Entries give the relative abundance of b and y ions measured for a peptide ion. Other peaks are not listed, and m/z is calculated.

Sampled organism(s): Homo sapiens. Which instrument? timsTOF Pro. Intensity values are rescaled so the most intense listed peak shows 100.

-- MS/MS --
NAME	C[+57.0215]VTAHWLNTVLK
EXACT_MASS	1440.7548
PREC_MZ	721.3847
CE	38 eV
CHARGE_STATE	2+
361.154 26 [b3+]
432.191 100 [b4+]
460.313 51 [y4+]
569.250 42 [b5+]
574.356 87 [y5+]
687.440 55 [y6+]
755.329 49 [b6+]
868.413 33 [b7+]
873.519 58 [y7+]
982.456 42 [b8+]
1010.578 45 [y8+]
1081.615 40 [y9+]
1083.504 25 [b9+]
1182.572 73 [b10+]
1182.663 12 [y10+]

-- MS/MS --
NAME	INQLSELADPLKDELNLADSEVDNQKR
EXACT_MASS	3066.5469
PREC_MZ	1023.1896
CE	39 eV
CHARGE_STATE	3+
356.193 100 [b3+]
469.277 57 [b4+]
488.246 57 [y8++]
545.315 49 [y4+]
545.760 84 [y9++]
581.278 55 [y10++]
637.820 24 [y11++]
660.342 49 [y5+]
685.352 36 [b6+]
759.411 23 [y6+]
783.904 60 [b14++]
815.905 65 [y14++]
840.446 55 [b15++]
888.453 60 [y7+]
937.466 52 [y16++]
954.010 14 [b17++]
975.485 35 [y8+]
984.500 39 [b9+]
989.528 15 [b18++]
1042.535 47 [y18++]
1047.042 44 [b19++]
1090.512 27 [y9+]
1090.558 52 [b20++]
1100.048 50 [y19++]
1135.567 51 [y20++]
1155.079 32 [b21++]
1256.630 49 [y22++]
1356.688 65 [y24++]
1420.717 69 [y25++]

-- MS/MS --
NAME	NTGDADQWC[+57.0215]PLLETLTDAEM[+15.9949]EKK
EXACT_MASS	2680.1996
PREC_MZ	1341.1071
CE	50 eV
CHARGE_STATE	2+
751.365 100 [y6+]
888.348 58 [b8+]
1048.379 53 [b9+]
1310.614 62 [y11+]
1633.835 35 [y14+]

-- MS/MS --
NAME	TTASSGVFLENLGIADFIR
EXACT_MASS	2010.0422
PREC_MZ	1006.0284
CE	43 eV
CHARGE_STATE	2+
288.203 75 [y2+]
435.271 41 [y3+]
448.204 76 [b5+]
505.225 51 [b6+]
550.298 20 [y4+]
604.294 86 [b7+]
621.336 81 [y5+]
734.420 61 [y6+]
751.362 44 [b8+]
791.441 97 [y7+]
864.446 37 [b9+]
904.525 90 [y8+]
993.489 61 [b10+]
1018.568 95 [y9+]
1147.611 97 [y10+]
1220.616 54 [b12+]
1260.695 100 [y11+]
1277.637 44 [b13+]
1407.763 81 [y12+]